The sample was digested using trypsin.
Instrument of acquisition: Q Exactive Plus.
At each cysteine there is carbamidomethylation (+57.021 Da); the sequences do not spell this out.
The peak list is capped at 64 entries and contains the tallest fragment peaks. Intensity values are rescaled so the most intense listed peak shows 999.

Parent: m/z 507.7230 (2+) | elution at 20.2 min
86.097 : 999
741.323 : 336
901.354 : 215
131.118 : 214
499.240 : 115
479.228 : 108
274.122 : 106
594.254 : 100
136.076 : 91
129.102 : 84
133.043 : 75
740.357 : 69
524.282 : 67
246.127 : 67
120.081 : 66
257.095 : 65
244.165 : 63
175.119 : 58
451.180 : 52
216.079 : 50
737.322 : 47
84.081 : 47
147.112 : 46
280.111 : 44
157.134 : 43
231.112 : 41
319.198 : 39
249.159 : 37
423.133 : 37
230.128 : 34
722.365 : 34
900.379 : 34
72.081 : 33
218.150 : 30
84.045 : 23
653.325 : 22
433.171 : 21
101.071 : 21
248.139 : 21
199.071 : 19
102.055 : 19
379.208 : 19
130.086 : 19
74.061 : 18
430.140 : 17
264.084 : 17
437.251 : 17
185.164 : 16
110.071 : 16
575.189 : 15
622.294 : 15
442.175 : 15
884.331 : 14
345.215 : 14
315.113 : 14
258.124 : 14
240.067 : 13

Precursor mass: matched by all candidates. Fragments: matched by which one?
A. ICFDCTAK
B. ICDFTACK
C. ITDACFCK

A fits best.

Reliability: secure
Peak annotations:
imm. L/I	86.097
y6	741.323
y7	901.354
y4	479.228
b2	274.122
y5	594.254
y1-H2O	129.102
imm. C(cam)	133.043
a2	246.127
imm. F	120.081
y7++	451.180
imm. K-NH3	84.081
y1	147.112
y4-H2O++	231.112
y3	319.198
internal CFD	423.133
y2	218.150
y1-NH3	130.086
imm. T	74.061
y7-H2O++	442.175
y7-NH3	884.331